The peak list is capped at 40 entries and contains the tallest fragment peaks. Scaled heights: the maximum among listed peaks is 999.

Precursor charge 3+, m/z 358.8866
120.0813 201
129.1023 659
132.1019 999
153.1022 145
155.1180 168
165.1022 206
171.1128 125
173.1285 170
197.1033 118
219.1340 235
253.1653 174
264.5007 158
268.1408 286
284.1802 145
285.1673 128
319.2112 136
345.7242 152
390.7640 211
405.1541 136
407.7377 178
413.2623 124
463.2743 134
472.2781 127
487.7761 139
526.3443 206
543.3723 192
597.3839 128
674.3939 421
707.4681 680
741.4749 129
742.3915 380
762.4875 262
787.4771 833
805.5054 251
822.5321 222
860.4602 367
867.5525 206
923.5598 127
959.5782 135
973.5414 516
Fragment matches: 132.10 is y1; 707.47 is b6-H2O; 268.14 is b2-NH3; 219.13 is y2; 526.34 is b4; 319.21 is b5-NH3++; 463.27 is b8-H2O++; 285.17 is b2; 472.28 is b8++; 413.26 is b3
Peptide call: QRKLKAMSL 0.99
Modifications: none
Calculated monoisotopic mass: 1073.6379 Da
Precursor mass error: +0.0 ppm
Bond coverage: 5 of 8
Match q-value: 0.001
From protein: Probable helicase senataxin (SETX, Q7Z333)
Species: Homo sapiens

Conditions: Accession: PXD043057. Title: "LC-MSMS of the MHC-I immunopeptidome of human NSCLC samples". Sample source (organism): Homo sapiens. Recorded for this sample: material: lung tumor tissue; clinical group: non-small cell lung carcinoma; extract: MHC class I immunoprecipitation (W6/32), eluted peptides. Enzyme: none (no digestion step). Instrument | orbitrap.